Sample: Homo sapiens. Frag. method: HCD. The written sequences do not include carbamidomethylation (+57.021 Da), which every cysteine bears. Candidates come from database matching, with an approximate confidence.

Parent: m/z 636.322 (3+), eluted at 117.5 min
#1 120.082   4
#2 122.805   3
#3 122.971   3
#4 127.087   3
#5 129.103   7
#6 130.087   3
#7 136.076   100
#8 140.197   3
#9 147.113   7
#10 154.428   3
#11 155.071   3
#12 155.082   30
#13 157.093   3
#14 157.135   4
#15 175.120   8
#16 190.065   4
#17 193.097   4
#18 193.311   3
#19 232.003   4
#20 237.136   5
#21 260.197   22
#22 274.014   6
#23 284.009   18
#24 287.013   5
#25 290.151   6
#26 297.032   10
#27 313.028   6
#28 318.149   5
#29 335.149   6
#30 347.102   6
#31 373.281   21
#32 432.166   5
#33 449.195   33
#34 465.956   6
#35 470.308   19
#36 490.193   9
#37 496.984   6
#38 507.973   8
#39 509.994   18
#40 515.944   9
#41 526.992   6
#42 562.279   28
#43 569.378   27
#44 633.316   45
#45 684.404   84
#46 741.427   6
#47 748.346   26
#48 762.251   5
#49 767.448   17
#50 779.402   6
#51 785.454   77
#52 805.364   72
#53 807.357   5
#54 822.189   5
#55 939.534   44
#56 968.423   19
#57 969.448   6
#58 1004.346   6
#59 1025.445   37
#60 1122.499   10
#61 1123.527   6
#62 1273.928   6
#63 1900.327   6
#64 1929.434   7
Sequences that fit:
1. RLTVVDTPGYGDAINCR - 99%
Elemental formula: C80H131N25O27S
Bond coverage: 13 of 16
Protein: Septin-2 (SEPTIN2, Q15019)
Species: Homo sapiens
Neutral mass: 1905.944 Da
Explained peaks: 127.087 b2-NH3++, 136.076 immonium Y, 155.082 internal PG, 175.120 y1, 335.149 y2, 432.166 y3-NH3, 449.195 y3, 470.308 b4, 490.193 internal PGYGD, 562.279 y4, 569.378 b5, 633.316 y5, 684.404 b6, 748.346 y6, 767.448 b7-H2O, 785.454 b7, 805.364 y7, 939.534 b9, 968.423 y8, 1025.445 y9, 1122.499 y10